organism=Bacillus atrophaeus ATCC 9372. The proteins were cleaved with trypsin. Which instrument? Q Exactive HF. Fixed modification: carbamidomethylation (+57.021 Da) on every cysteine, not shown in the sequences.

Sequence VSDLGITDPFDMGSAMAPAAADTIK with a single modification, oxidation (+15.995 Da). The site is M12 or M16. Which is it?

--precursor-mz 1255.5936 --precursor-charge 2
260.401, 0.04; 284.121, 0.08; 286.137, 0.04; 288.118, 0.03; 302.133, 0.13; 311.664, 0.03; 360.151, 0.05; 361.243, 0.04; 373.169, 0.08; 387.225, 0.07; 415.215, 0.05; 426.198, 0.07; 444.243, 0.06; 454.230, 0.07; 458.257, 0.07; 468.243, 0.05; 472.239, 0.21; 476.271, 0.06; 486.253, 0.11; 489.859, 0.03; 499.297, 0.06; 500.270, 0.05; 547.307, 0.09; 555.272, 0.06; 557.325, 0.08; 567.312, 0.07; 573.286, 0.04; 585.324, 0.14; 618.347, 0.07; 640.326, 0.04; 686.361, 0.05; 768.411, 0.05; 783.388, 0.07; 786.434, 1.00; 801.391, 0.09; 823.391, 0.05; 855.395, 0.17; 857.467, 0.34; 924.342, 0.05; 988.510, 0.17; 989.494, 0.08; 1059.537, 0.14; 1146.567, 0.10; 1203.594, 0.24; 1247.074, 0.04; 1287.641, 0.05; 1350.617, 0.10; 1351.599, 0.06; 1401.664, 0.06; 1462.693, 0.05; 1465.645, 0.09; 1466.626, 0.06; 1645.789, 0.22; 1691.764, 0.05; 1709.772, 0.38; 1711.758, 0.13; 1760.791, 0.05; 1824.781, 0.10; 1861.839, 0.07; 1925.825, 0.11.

The modification resides on M12; written in full, VSDLGITDPFDM[Oxidation]GSAMAPAAADTIK. The site that agrees with y10 at 988.510, y11 at 1059.537 and y13 at 1203.594 is M12 and not M16.

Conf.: 99%
Annotation: 786.434 -> y8, 1709.772 -> y17, 857.467 -> y9, 1203.594 -> y13, 472.239 -> b5, 855.395 -> y17++, 988.510 -> y10, 1059.537 -> y11, 585.324 -> b6, 302.133 -> b3, 1925.825 -> y19, 1350.617 -> y14, 1824.781 -> y18, 1146.567 -> y12, 547.307 -> y5, 1465.645 -> y15, 801.391 -> b8, 557.325 -> a6, 284.121 -> b3-H2O, 373.169 -> internal SDLG, 426.198 -> internal PAAAD, 454.230 -> b5-H2O, 783.388 -> b8-H2O, 567.312 -> b6-H2O, 458.257 -> y4-H2O, 618.347 -> y6, 1861.839 -> y19-CH4SO, 1401.664 -> y15-CH4SO, 444.243 -> a5, 476.271 -> y4, 823.391 -> y17-CH4SO++, 360.151 -> internal DPF, 686.361 -> b7, 768.411 -> y8-H2O, 415.215 -> b4, 1691.764 -> y17-H2O, 361.243 -> y3, 286.137 -> internal DLG, 1247.074 -> prec-NH3++, 288.118 -> internal ADT